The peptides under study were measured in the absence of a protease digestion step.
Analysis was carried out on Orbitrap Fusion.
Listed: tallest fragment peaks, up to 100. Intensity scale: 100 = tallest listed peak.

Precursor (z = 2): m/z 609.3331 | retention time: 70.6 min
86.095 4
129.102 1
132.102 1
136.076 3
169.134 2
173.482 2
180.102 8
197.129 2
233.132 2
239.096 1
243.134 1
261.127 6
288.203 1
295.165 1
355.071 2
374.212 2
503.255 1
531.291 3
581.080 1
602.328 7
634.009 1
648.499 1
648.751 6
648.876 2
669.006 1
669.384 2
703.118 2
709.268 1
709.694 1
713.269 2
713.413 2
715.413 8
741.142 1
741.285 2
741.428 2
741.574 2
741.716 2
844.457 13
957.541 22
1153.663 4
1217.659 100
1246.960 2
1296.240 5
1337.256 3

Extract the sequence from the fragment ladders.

Precursor m/z 609.3331 at 2+ works out to 1216.652 Da neutral mass.

y ions, from the C-terminus, starting at water plus a proton (19.018):
y1 132.102: +113.084 = L/I
y2 288.203: +156.101 = R
y4 531.291: +243.088 = tentatively D + Q, or E + N, or G + W, order unknown
y5 602.328: +71.037 = A
y6 715.413: +113.085 = L/I
y7 844.457: +129.044 = E
y8 957.541: +113.084 = L/I
Gap from the last y ion to MH+: 260.12 = tentatively L/I + M(+15.99), or P + Y, order unknown

Reading the b ions from the N-terminus, with a proton (1.007) as the start:
b2 261.127: +260.120 = tentatively L/I + M(+15.99), or P + Y, order unknown
b3 374.212: +113.085 = L/I
b4 503.255: +129.043 = E

Partial sequence: {260.120}LELA{243.088}RL. I and L are not distinguished.

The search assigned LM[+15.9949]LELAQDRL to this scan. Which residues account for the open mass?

- LM[+15.9949]: calculated 260.119, observed 260.120
- QD: calculated 243.086, observed 243.088
The peptide's calculated mass is 1216.649 Da.

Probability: 0.99
Interpreted peaks:
86.095	Imm-L/I
132.102	y1
197.129	b2-CH4SO
233.132	a2
261.127	b2
288.203	y2
374.212	b3
503.255	b4
531.291	y4
602.328	y5
715.413	y6
844.457	y7
957.541	y8
1217.659	precursor